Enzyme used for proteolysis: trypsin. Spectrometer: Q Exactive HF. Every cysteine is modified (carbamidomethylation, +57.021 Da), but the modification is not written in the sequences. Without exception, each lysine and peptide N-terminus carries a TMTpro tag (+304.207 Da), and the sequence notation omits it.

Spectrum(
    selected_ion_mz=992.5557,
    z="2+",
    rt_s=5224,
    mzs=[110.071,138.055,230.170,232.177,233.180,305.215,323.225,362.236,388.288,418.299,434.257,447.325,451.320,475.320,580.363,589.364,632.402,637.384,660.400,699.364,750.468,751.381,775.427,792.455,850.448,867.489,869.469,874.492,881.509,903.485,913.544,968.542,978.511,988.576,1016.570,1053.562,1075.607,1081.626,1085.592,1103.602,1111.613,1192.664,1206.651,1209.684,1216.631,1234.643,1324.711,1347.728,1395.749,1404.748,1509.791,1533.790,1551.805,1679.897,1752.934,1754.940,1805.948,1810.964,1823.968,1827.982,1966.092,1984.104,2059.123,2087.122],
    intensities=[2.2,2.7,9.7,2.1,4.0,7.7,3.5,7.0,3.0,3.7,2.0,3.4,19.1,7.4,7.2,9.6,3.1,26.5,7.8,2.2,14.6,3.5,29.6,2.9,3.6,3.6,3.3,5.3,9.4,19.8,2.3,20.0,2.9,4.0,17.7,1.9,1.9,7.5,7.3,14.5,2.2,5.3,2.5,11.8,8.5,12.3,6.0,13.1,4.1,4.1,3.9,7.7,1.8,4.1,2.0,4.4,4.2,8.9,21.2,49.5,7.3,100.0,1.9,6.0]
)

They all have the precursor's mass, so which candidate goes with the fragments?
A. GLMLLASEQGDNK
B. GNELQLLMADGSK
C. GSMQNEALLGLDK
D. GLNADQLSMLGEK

Select D (GLNADQLSMLGEK).

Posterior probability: 0.99
Fragment annotation: 305.215 is whole tag, 362.236 is b1, 447.325 is a2, 451.320 is y1, 475.320 is b2, 580.363 is y2, 589.364 is b3, 632.402 is a4, 637.384 is y3, 660.400 is b4, 750.468 is y4, 775.427 is b5, 881.509 is y5, 903.485 is b6, 968.542 is y6, 988.576 is a7, 1016.570 is b7, 1075.607 is a8, 1081.626 is y7, 1085.592 is b8-H2O, 1103.602 is b8, 1192.664 is y8-NH3, 1206.651 is a9, 1209.684 is y8, 1216.631 is b9-H2O, 1234.643 is b9, 1324.711 is y9, 1347.728 is b10, 1395.749 is y10, 1404.748 is b11, 1509.791 is y11, 1533.790 is b12, 1984.104 is precursor